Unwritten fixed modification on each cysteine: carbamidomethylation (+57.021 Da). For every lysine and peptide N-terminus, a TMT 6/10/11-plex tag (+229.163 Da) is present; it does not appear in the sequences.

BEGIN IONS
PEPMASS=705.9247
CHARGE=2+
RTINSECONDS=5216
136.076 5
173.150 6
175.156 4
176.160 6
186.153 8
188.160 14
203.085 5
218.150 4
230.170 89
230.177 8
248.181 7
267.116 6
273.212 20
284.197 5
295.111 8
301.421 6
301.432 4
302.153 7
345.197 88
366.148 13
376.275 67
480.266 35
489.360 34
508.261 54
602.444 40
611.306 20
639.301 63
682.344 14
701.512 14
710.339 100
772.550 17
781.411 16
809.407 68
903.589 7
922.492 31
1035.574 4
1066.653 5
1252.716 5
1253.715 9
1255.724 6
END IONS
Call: DYMAVLIK
Est. probability: 99%
Alternative assignments: nothing close
Modifications: only the fixed ones
Theoretical neutral mass: 1409.8358 Da
Bonds covered: 7 of 7
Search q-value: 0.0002
Protein match: Contactin-associated protein 1 (Cntnap1, O54991)
Protein's organism: Mus musculus
Precursor neutral mass: 1409.835 Da
Residues the ladder does not order: none
Marked peaks:
* 136.076 = Y immonium
* 203.085 = int MA
* 230.170 = whole tag
* 267.116 = int YM-CO
* 284.197 = int AVL
* 295.111 = int YM
* 302.153 = int MAV
* 345.197 = b1
* 366.148 = int YMA
* 376.275 = y1
* 480.266 = a2
* 489.360 = y2
* 508.261 = b2
* 602.444 = y3
* 611.306 = a3
* 639.301 = b3
* 682.344 = a4
* 701.512 = y4
* 710.339 = b4
* 772.550 = y5
* 781.411 = a5
* 809.407 = b5
* 903.589 = y6
* 922.492 = b6
* 1035.574 = b7
* 1066.653 = y7

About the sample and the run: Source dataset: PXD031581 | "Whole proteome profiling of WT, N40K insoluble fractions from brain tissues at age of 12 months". Source organism: Mus musculus. Hippocampus extracted with RIPA; insoluble pellet in 8 M urea/2% SDS, in-gel digestion, TMT labeling, basic pH RP-HPLC into 80 fractions, 2.5 h C18 nanoLC gradient, Q Exactive HF data-dependent MS/MS. The proteins had been digested by trypsin. These are HCD spectra acquired on Q Exactive HF.